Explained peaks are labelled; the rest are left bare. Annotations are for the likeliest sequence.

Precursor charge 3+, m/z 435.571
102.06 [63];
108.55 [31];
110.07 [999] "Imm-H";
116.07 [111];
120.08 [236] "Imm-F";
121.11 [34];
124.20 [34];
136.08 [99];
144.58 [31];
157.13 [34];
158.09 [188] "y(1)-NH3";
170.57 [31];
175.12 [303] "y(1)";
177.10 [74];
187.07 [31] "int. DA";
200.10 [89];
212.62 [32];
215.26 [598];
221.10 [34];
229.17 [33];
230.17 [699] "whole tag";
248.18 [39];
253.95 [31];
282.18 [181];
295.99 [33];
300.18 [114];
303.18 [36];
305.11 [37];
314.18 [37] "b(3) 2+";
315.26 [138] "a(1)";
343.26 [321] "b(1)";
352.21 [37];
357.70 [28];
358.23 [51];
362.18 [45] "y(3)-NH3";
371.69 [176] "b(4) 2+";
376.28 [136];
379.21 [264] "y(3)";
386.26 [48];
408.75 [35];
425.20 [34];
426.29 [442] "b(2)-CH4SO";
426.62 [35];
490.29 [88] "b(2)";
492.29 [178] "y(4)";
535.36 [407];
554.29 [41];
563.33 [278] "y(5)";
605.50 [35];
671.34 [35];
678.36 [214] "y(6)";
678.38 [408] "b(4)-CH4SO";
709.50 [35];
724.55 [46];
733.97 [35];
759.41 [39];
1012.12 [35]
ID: [TMT6plex]-IM[Oxidation]HDAIGFR
Posterior probability: 0.99
PTMs: a TMT 6/10/11-plex tag on the N-terminus and oxidation on M2
Elemental formula: C55[13C]4H94N15[15N]O15S
Calculated mass: 1303.6910 Da
Bonds covered: 7 of 8
Protein: Bis(monoacylglycero)phosphate synthase CLN5 (CLN5, O75503)
Location: 115-123
Protein's organism: Homo sapiens
Precursor neutral mass: 1303.691 Da
Stretches of unproven order: G7-F8

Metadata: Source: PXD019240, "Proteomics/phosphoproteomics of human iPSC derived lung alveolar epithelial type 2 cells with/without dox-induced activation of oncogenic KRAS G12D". The material is from Homo sapiens. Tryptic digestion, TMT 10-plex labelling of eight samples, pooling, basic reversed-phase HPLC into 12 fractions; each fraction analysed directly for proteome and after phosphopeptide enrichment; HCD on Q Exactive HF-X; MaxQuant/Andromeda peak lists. Recorded for this sample: strain: iPSC line with NKX2-1 GFP and SFTPC tdTomato reporters; material: iPSC-derived alveolar epithelial type 2 cells; genotype: doxycycline-inducible KRAS G12D in AAVS1; extract: whole proteome; tmt mix: doxycycline vs vehicle. Proteins were proteolysed with trypsin. Measured on Q Exactive HF-X. Multiply charged fragments may be listed at their singly charged m/z, since the data were charge-deconvoluted.